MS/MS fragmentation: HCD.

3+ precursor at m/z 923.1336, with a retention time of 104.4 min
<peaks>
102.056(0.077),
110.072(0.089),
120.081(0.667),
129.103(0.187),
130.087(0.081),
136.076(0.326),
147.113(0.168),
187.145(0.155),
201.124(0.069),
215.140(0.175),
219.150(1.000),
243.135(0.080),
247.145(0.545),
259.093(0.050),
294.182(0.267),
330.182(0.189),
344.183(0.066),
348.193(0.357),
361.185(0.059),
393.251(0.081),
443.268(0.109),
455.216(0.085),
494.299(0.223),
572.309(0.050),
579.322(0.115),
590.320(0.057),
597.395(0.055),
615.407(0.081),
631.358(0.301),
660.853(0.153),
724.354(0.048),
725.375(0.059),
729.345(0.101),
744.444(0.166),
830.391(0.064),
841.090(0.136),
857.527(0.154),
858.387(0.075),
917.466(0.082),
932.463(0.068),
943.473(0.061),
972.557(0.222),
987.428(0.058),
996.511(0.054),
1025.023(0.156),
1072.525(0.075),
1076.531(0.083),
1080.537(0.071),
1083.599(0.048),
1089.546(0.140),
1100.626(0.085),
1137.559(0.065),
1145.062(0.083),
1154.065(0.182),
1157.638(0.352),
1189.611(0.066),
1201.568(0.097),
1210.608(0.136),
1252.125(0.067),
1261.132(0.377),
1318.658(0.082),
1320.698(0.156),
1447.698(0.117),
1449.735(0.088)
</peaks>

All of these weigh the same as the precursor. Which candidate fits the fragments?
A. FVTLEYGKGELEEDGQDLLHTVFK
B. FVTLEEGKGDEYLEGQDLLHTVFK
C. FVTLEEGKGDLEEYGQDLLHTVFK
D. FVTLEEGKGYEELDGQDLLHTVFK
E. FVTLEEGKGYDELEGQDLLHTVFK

The peptide is FVTLEEGKGDLEEYGQDLLHTVFK (C). Ion matches (b and y): 19 for A, 23 for B, 30 for C, 22 for D and 22 for E.

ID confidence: 0.99
Peak annotations: 147.113 y1+, 294.182 y2+, 393.251 y3+, 494.299 y4+, 631.358 y5+, 744.444 y6+, 857.527 y7+, 972.557 y8+, 1157.638 y10+, 579.322 y10++, 1320.698 y11+, 660.853 y11++, 1449.735 y12+, 725.375 y12++, 932.463 y16++, 996.511 y17++, 1025.023 y18++, 1089.546 y19++, 1154.065 y20++, 1210.608 y21++, 1261.132 y22++, 841.090 y22+++, 247.145 b2+, 348.193 b3+, 590.320 b5+, 1076.531 b10+, 1189.611 b11+, 1318.658 b12+, 1447.698 b13+, 724.354 b13++, 1137.559 b20++, 129.103 y1-H2O+, 130.087 y1-NH3+, 1080.537 y19-H2O++, 1145.062 y20-H2O++, 1252.125 y22-H2O++, 330.182 b3-H2O+, 443.268 b4-H2O+, 572.309 b5-H2O+, 219.150 a2+, 917.466 precursor-NH3+++, 187.145 int. TL-CO, 201.124 int. VT, 215.140 int. TL, 243.135 int. LE, 259.093 int. EE, 344.183 int. TLE, 102.056 Imm-E, 110.072 Imm-H, 120.081 Imm-F, 136.076 Imm-Y